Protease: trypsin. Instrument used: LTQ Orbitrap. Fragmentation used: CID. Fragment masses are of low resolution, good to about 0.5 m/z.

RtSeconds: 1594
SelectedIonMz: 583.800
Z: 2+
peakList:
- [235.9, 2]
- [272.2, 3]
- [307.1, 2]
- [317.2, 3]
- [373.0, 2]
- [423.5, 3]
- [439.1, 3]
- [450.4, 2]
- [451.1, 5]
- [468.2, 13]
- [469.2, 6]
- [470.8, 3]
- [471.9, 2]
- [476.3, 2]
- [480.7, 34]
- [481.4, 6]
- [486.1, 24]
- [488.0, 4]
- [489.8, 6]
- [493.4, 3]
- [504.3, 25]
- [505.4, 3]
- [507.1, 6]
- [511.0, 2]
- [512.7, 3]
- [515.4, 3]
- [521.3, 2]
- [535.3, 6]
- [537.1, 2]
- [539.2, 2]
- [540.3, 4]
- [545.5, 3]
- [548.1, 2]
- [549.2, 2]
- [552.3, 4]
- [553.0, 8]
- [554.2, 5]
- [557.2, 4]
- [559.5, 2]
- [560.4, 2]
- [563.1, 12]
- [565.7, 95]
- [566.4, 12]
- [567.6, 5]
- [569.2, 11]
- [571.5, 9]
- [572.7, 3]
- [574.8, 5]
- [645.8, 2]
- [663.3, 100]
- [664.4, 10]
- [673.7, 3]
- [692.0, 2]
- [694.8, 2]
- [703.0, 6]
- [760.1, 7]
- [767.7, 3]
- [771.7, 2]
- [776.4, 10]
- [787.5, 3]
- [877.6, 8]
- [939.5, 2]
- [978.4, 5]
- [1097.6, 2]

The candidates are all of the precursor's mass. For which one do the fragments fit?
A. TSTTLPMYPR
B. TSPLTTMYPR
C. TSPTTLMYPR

Option A, TSTTLPMYPR.

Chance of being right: 99%
Peaks accounted for:
  476.3 a5
  480.7 y8-H2O++
  486.1 b5-H2O
  504.3 b5
  505.4 b5 isotope
  549.2 y4-NH3
  566.4 y4
  663.3 y5
  664.4 y5 isotope
  776.4 y6
  877.6 y7
  978.4 y8